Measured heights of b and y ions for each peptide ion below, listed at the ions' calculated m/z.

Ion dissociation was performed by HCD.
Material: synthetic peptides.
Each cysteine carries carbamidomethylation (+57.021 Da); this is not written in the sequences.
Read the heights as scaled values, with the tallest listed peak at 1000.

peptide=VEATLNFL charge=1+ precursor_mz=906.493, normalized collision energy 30
229.118 1000 = b2
279.170 428 = y2
300.155 762 = b3
393.213 214 = y3
401.203 845 = b4
506.297 60 = y4
514.287 345 = b5
607.345 60 = y5
628.330 262 = b6
775.398 381 = b7

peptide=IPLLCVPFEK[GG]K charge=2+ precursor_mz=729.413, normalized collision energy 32
147.113 60 = y1
211.144 450 = b2
324.228 340 = b3
389.251 220 = y2
437.312 80 = b4
518.293 70 = y3
567.802 20 = y8(2+)
597.343 70 = b5
665.362 40 = y4
672.871 440 = y10(2+)
696.411 80 = b6
762.414 1000 = y5
861.483 230 = y6
940.532 10 = b8
1021.514 370 = y7
1069.575 20 = b9
1134.598 310 = y8
1247.682 160 = y9
1344.734 60 = y10

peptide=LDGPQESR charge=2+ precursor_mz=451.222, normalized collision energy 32
175.119 100 = y1
229.118 210 = b2
262.151 210 = y2
286.140 20 = b3
308.656 270 = y5(2+)
337.167 170 = y6(2+)
391.194 240 = y3
519.252 220 = y4
616.305 190 = y5
673.326 1000 = y6
788.353 550 = y7

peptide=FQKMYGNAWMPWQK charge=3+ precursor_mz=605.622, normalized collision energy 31
147.113 140 = y1
275.171 160 = y2
276.134 130 = b2
279.655 100 = y4(2+)
345.176 30 = y5(2+)
378.181 10 = b6(2+)
404.229 20 = b3
435.202 40 = b7(2+)
461.251 130 = y3
470.721 30 = b8(2+)
535.270 50 = b4
558.303 1000 = y4
563.761 30 = b9(2+)
689.344 380 = y5
698.333 30 = b5
755.354 30 = b6
770.365 50 = y12(2+)
834.395 30 = y13(2+)
869.397 40 = b7
875.423 160 = y6
940.435 140 = b8
946.460 60 = y7
1117.525 10 = y9
1126.514 40 = b9